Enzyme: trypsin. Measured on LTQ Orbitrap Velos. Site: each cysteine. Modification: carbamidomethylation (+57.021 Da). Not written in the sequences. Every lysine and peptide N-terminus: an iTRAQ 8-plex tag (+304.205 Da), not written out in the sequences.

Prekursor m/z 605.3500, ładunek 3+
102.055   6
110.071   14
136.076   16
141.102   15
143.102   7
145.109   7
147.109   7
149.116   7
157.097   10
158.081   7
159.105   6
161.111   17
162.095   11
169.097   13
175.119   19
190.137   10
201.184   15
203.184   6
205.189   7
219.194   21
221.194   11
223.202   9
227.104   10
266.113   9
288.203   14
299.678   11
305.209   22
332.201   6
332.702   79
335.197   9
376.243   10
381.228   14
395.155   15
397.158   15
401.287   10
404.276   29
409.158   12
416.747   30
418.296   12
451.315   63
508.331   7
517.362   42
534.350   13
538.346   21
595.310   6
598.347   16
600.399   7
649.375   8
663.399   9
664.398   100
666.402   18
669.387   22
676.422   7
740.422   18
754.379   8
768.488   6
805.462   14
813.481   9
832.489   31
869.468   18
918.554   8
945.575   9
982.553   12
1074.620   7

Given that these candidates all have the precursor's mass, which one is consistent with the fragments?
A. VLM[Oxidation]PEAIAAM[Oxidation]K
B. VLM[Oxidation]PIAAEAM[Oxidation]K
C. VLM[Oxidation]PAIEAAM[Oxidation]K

The answer is C. The b and y ion matches total 10 for A, 10 for B and 14 for C.

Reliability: 0.99
What each peak is:
102.06  immonium E
299.68  y2^2+
305.21  tag ion
335.20  y3^2+
404.28  b1
451.32  y1
517.36  b2
534.35  y2-64
598.35  y2
600.40  b3-64
664.40  b3
669.39  y3
676.42  y4-64
740.42  y4
768.49  b5-64
805.46  y5-64
832.49  b5
869.47  y5
918.55  y6-64
945.58  b6
982.55  y6
1074.62  b7